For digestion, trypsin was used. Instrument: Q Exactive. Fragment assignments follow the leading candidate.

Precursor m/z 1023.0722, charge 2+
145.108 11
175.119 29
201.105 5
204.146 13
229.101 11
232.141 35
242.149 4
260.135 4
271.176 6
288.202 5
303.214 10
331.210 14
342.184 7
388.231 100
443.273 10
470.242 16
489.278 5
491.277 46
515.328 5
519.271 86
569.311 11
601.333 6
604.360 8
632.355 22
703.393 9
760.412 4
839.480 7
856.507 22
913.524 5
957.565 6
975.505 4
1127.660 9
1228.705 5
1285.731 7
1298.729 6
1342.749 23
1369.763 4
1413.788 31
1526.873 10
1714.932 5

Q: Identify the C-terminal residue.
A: Residue: arginine (R).

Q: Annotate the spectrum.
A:
- 175.119: y1+ +R
- 288.202: y2+ +I
- 515.328: y4+ +QV
- 856.507: y7+ +PML
- 1127.660: y10+ +GIT
- 1228.705: y11+ +T
- 1285.731: y12+ +G
- 1342.749: y13+ +G
- 1413.788: y14+ +A
- 1526.873: y15+ +I
- 1714.932: y17+ +GM
- 232.141: b1+ +(itraq4)-S
- 331.210: b2+ +V
- 388.231: b3+ +G
- 519.271: b4+ +M
- 632.355: b5+ +I
- 703.393: b6+ +A
- 760.412: b7+ +G
- 975.505: b10+ +GTG
- 271.176: y2-NH3+
- 839.480: y7-NH3+
- 204.146: a1+
- 303.214: a2+
- 491.277: a4+
- 604.360: a5+
- 201.105: internal-PM-CO
- 229.101: internal-PM
- 242.149: internal-LQ
- 342.184: internal-PML
- 470.242: internal-PMLQ
- 569.311: internal-PMLQV
- 145.108: intact tag

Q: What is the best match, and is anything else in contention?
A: (itraq4)-SVGMIAGGTGITPMLQVIR
P(correct): 99%

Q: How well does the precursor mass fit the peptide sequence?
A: The calculated m/z is 1023.0720, so the error is +0.2 ppm.

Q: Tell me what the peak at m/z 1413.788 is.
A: The identity of the m/z 1413.788 peak is y14+: the last 14 residues (AGGTGITPMLQVIR), charge 1+.